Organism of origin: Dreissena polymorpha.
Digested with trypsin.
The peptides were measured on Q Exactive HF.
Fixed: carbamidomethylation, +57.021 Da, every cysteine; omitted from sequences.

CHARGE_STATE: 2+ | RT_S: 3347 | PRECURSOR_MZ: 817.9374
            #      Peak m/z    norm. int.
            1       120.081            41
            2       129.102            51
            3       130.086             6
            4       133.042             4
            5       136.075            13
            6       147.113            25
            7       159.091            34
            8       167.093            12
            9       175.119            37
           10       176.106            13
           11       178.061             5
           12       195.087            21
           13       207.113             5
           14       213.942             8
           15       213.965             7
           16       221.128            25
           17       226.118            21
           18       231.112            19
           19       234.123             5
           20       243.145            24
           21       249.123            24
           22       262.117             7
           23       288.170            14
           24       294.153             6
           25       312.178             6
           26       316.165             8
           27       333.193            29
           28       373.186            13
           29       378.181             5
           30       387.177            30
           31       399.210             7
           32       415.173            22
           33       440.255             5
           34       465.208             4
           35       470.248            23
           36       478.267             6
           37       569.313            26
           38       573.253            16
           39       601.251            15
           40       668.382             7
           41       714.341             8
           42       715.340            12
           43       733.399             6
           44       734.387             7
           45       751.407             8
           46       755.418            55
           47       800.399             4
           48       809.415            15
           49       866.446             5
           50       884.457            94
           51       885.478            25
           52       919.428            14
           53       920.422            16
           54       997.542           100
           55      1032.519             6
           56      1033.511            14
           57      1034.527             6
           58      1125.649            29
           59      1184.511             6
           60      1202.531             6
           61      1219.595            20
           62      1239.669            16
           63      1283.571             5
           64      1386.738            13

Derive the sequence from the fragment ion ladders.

The precursor sits at m/z 817.9374 with charge 2+, so the neutral mass is 1633.860 Da.

y series, read from the C-terminus, beginning at water plus a proton (19.018):
y1 175.119: +156.101 = R
y2 312.178: +137.059 = H
y3 399.210: +87.032 = S
y4 470.248: +71.038 = A
y5 569.313: +99.065 = V
y6 668.382: +99.069 = V
y7 755.418: +87.036 = S
y8 884.457: +129.039 = E
y9 997.542: +113.085 = L/I
y10 1125.649: +128.107 = K
What is left from the last y ion to MH+: 509.22 = an unread stretch

For the b series, read from the N-terminus and start from a proton (1.007):
b2 249.123: +248.116 = a gap that could be F + T
b ion 751.407: +502.284 = an unread stretch

Joining the ladders at b 249.123 and y 1125.649: 261.10 = a gap that could be F + N

The steps fix [248.116][261.10]KLESVVASHR, where a mass stands for residues that they leave open. L stands for leucine or isoleucine, which have the same mass.

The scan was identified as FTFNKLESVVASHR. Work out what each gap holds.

FT weighs 248.116, for the gap of 248.116.
FN weighs 261.111, for the gap of 261.10.
Whole peptide: calculated 1633.858 Da, measured 1633.860.

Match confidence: confident
Fragment ions: 997.542 is y9+, 884.457 is y8+, 755.418 is y7+, 120.081 is imm(F), 175.119 is y1+, 1125.649 is y10+, 569.313 is y5+, 221.128 is a2+, 243.145 is internal-NK, 249.123 is b2+, 470.248 is y4+, 231.112 is b2-H2O+, 1239.669 is y11+, 809.415 is p-NH3++, 1386.738 is y12+, 751.407 is b6+, 399.210 is y3+, 668.382 is y6+, 734.387 is b6-NH3+, 262.117 is internal-FN, 733.399 is b6-H2O+, 312.178 is y2+, 866.446 is y8-H2O+, 378.181 is b3-H2O+, 234.123 is internal-FN-CO